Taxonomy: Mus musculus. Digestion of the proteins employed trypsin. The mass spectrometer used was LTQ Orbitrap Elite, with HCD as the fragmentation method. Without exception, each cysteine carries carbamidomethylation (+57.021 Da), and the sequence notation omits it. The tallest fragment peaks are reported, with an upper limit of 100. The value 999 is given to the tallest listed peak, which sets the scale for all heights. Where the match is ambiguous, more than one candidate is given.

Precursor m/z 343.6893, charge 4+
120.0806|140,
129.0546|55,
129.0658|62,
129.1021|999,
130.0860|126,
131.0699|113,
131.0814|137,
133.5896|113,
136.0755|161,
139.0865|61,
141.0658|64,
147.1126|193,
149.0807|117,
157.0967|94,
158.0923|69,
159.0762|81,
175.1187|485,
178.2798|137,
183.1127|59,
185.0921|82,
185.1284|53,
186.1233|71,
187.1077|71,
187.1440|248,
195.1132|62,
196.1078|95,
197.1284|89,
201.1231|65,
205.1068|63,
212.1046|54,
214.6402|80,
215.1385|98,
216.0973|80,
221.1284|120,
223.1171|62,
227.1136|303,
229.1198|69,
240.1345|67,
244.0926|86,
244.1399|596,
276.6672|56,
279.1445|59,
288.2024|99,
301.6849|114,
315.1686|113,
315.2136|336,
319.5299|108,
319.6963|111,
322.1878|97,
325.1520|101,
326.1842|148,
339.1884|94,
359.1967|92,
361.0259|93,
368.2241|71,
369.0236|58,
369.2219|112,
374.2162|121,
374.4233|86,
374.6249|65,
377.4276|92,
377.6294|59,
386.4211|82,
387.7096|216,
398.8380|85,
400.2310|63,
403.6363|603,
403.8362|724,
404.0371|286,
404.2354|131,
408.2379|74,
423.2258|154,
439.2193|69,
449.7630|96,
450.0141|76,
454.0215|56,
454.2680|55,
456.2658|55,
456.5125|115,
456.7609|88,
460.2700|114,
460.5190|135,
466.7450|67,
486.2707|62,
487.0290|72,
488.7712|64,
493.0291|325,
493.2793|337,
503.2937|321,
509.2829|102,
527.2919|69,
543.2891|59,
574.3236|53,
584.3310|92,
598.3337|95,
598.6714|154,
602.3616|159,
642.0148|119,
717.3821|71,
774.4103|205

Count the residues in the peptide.
13 residues.

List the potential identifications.
SRVPSAGDVERAK [99%]

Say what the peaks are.
| m/z | ion |
|---|---|
| 147.1126 | y1 |
| 503.2937 | y4 |
| 602.3616 | y5 |
| 301.6849 | y5++ |
| 717.3821 | y6 |
| 359.1967 | y6++ |
| 774.4103 | y7 |
| 387.7096 | y7++ |
| 423.2258 | y8++ |
| 466.7450 | y9++ |
| 244.1399 | b2 |
| 527.2919 | b5 |
| 598.3337 | b6 |
| 129.1021 | y1-H2O |
| 130.0860 | y1-NH3 |
| 201.1231 | y2-NH3 |
| 486.2707 | y4-NH3 |
| 227.1136 | b2-NH3 |
| 326.1842 | b3-NH3 |
| 509.2829 | b5-H2O |
| 315.2136 | a3 |
| 339.1884 | parent-H2O++++ |
| 216.0973 | SAG internal |
| 244.0926 | AGD internal |

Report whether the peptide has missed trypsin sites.
2, after R2 and R11.

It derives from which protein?
Mitochondrial import receptor subunit TOM34 (Tomm34, Q9CYG7), residues 182 to 194.

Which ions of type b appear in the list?
b2, b5 and b6.